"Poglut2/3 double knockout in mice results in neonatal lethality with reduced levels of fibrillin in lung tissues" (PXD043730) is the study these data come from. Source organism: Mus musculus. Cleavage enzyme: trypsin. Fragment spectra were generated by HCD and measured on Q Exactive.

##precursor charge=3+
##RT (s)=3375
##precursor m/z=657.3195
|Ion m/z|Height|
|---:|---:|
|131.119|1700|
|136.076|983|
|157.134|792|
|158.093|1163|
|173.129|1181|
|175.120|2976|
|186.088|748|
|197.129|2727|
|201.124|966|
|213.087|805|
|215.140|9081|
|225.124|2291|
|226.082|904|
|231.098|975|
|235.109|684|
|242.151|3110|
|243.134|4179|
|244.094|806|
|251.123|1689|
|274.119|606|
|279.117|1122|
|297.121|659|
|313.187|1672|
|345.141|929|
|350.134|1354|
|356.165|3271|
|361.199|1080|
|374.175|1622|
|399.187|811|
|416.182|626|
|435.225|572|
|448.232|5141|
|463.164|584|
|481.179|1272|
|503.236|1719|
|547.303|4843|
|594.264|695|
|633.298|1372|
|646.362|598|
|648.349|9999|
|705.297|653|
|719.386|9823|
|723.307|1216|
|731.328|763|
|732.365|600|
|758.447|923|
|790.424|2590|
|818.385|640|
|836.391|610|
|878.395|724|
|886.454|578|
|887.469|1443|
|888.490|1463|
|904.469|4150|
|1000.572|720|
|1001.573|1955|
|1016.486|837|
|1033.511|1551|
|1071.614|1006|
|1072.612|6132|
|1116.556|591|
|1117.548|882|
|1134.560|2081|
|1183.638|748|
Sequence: EIMFSDITENAATVSWR
Match confidence: 99%
Mods: none
Molecular formula: C86H132N22O29S
Monoisotopic mass: 1968.9251 Da
Error: +5.9 ppm
Intensity explained: 72%
Cleavages seen: 13 of 16
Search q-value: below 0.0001
Protein's organism: Mus musculus
Observed mass: 1968.937 Da
Residues whose order the peaks leave open: E1-I2, F4-D6
Marked peaks: 158.093 -> y1-NH3; 173.129 -> int(TV-CO); 175.120 -> y1; 186.088 -> int(NA); 201.124 -> int(TV); 213.087 -> int(TE-H2O); 215.140 -> a2; 225.124 -> b2-H2O; 226.082 -> int(EN-H2O); 231.098 -> int(TE); 235.109 -> int(FS); 243.134 -> b2; 244.094 -> int(EN); 251.123 -> int(MF-CO); 274.119 -> int(SW); 279.117 -> int(MF); 345.141 -> int(TEN); 350.134 -> int(FSD); 356.165 -> b3-H2O; 361.199 -> y2; 374.175 -> b3; 416.182 -> int(TENA); 448.232 -> y3; 481.179 -> int(MFSD); 503.236 -> b4-H2O; 547.303 -> y4; 648.349 -> y5; 705.297 -> b6-H2O; 719.386 -> y6; 723.307 -> b6; 790.424 -> y7; 818.385 -> b7-H2O; 836.391 -> b7; 886.454 -> y8-H2O; 904.469 -> y8; 1016.486 -> y9-NH3; 1033.511 -> y9; 1116.556 -> y10-H2O; 1134.560 -> y10
Apparently also in the isolation window: IQAIELEDLLR/2 at m/z 656.88, with 242.151 -> b2; 313.187 -> b3; 758.447 -> y6; 1000.572 -> y8; 1071.614 -> y9